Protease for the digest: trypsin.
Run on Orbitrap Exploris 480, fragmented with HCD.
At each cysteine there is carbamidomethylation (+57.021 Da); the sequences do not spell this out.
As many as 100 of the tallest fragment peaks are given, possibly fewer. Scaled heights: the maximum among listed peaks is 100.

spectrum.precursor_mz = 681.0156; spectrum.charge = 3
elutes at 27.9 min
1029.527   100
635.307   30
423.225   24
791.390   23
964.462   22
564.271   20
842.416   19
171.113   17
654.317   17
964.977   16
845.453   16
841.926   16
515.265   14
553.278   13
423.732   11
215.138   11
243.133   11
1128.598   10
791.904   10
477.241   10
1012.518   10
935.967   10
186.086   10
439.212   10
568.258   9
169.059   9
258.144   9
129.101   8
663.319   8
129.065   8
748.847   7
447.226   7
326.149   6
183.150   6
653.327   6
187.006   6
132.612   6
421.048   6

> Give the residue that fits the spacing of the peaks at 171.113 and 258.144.
With a residue mass of 87.032, serine (S) matches the gap of 87.031.

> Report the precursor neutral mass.
Multiplying (m/z − 1.00728) by 3 gives a neutral mass of 2040.025 Da.

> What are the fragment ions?
| m/z | ion |
|---|---|
| 477.24 | y5 |
| 564.27 | y6 |
| 635.31 | y7 |
| 845.45 | y9 |
| 423.23 | y9^2 |
| 1029.53 | y11 |
| 515.27 | y11^2 |
| 1128.60 | y12 |
| 791.39 | y17^2 |
| 841.93 | y18^2 |
| 935.97 | y20^2 |
| 964.46 | y21^2 |
| 171.11 | b2 |
| 258.14 | b3 |
| 1012.52 | b11 |
| 129.07 | internal-GA |

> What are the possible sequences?
LGSTTGASTHVPSPLASSSAGR
Confidence: 0.99
Alternatives: none

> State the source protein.
Protein pop-1 (pop-1, Q10666), residues 375 to 396.

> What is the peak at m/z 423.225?
mz=423.225; ion=y9^2; description=the last 9 residues (PLASSSAGR), charge 2+